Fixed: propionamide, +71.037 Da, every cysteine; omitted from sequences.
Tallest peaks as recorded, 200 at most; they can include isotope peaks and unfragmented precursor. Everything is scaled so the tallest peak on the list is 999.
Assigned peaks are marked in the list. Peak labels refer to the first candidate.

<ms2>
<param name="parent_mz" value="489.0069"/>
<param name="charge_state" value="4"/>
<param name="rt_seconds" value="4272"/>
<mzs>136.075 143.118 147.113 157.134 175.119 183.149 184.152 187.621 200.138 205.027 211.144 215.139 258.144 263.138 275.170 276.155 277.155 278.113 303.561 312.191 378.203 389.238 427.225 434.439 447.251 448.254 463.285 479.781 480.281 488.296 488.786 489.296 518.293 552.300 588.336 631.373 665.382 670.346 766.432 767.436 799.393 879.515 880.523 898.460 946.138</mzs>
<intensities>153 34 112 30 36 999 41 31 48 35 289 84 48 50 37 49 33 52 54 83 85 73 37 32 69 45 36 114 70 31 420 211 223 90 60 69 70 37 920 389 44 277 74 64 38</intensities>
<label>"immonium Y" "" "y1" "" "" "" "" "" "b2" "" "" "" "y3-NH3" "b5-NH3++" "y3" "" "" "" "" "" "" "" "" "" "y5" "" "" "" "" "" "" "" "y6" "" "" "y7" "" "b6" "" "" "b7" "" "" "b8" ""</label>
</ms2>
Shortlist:
1. AKDINQEVYNFLATAGAK - high, 99%
Elemental formula: C87H137N23O28
Calculated monoisotopic mass: 1952.0003 Da
Precursor error: -0.9 ppm
Matched intensity: 16%
Bond coverage: 9 of 17
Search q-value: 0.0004
Protein: Aconitate hydratase, mitochondrial (ACO2, P20004)
Residues: 143-160
Taxon: Bos taurus

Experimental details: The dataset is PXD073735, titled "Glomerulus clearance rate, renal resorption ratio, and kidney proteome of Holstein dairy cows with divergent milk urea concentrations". The sample derives from Bos taurus. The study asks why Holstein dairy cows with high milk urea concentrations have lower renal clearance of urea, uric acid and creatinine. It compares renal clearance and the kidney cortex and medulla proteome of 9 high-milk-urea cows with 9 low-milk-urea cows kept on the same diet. Recorded for this sample: strain: German Holstein; material: kidney cortex and medulla; medium: total mixed ration, 15% crude protein. Proteolytic enzyme: trypsin. Acquisition instrument: Q Exactive HF.